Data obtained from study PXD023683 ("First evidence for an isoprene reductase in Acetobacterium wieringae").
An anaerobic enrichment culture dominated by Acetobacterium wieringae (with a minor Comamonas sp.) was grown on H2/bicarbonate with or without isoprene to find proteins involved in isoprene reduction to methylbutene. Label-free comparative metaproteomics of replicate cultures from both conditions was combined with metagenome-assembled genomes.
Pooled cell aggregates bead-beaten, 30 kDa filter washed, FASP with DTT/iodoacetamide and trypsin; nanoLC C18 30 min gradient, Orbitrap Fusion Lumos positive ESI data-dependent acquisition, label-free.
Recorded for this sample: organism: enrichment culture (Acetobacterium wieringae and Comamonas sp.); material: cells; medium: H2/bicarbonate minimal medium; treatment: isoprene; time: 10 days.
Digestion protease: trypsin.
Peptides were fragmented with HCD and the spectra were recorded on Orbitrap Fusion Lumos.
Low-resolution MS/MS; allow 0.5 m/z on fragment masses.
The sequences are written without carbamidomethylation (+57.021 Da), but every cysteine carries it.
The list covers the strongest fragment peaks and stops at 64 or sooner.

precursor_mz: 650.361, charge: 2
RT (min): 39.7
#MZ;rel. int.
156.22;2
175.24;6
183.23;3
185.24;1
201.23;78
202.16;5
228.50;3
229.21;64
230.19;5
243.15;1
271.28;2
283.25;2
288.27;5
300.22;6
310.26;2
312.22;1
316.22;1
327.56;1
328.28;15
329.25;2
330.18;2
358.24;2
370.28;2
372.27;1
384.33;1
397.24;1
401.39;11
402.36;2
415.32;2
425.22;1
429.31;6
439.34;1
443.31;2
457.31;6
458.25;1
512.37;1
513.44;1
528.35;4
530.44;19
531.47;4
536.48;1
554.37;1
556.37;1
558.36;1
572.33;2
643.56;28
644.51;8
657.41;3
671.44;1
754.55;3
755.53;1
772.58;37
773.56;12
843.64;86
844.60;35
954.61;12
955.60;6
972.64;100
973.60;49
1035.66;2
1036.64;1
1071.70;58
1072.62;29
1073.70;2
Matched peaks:
175.24  y1 +R
288.27  y2 +L
401.39  y3 +I
530.44  y4 +E
643.56  y5 +I
772.58  y6 +E
843.64  y7 +A
972.64  y8 +E
1071.70  y9 +V
229.21  b2 +DI
328.28  b3 +V
457.31  b4 +E
528.35  b5 +A
657.41  b6 +E
754.55  y6-H2O
954.61  y8-H2O
201.23  a2
300.22  a3
429.31  a4
402.36  y3 iso1
458.25  b4 iso1
531.47  y4 iso1
644.51  y5 iso1
773.56  y6 iso1
844.60  y7 iso1
973.60  y8 iso1
1072.62  y9 iso1
Matches: {"DIVEAEIEILR": "99%"}
Formula: C57H98N14O20; Calculated monoisotopic mass: 1298.7082 Da; Explained intensity: 91%; Bond coverage: 9 of 10; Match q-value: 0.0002; Residues whose order the peaks leave open: D1-I2